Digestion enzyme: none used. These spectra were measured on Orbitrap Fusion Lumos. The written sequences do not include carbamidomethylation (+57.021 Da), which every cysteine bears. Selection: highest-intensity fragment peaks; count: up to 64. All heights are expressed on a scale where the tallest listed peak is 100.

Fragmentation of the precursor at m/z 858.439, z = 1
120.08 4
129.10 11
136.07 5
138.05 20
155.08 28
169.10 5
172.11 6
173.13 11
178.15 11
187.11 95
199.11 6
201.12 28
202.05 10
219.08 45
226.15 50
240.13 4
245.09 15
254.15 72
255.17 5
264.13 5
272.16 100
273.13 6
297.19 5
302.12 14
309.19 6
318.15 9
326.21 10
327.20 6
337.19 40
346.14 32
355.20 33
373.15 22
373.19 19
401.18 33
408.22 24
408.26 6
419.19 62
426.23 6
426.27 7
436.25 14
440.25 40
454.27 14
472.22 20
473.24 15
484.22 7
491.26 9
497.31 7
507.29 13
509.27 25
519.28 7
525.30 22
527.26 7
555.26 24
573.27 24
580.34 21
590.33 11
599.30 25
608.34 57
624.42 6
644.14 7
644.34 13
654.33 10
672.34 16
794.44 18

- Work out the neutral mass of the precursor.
  857.432 Da = 1 × (m/z − 1.00728).

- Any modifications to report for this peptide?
  Yes. On the peptide: oxidation on M4.

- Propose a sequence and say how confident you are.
  TVAM[Oxidation]PGVPA, 99%

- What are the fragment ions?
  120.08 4 unassigned
129.10 11 unassigned
136.07 5 unassigned
138.05 20 unassigned
155.08 28 unassigned
169.10 5 y2-H2O
172.11 6 unassigned
173.13 11 a2
178.15 11 unassigned
187.11 95 y2
199.11 6 unassigned
201.12 28 b2
202.05 10 unassigned
219.08 45 unassigned
226.15 50 unassigned
240.13 4 unassigned
245.09 15 unassigned
254.15 72 PGV internal
255.17 5 unassigned
264.13 5 unassigned
272.16 100 b3
273.13 6 unassigned
297.19 5 unassigned
302.12 14 M[Oxidation]PG internal
309.19 6 unassigned
318.15 9 VAM[Oxidation] internal
326.21 10 unassigned
327.20 6 unassigned
337.19 40 unassigned
346.14 32 unassigned
355.20 33 b4-CH4SO
373.15 22 AM[Oxidation]PG internal
373.19 19 unassigned
401.18 33 b4-H2O
408.22 24 unassigned
408.26 6 unassigned
419.19 62 b4
426.23 6 unassigned
426.27 7 unassigned
436.25 14 unassigned
440.25 40 y5
454.27 14 unassigned
472.22 20 unassigned
473.24 15 unassigned
484.22 7 unassigned
491.26 9 unassigned
497.31 7 unassigned
507.29 13 unassigned
509.27 25 b6-CH4SO
519.28 7 unassigned
525.30 22 unassigned
527.26 7 unassigned
555.26 24 b6-H2O
573.27 24 b6
580.34 21 unassigned
590.33 11 unassigned
599.30 25 unassigned
608.34 57 b7-CH4SO
624.42 6 unassigned
644.14 7 unassigned
644.34 13 a7
654.33 10 b7-H2O
672.34 16 b7
794.44 18 precursor-CH4SO

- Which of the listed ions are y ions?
  y2 and y5.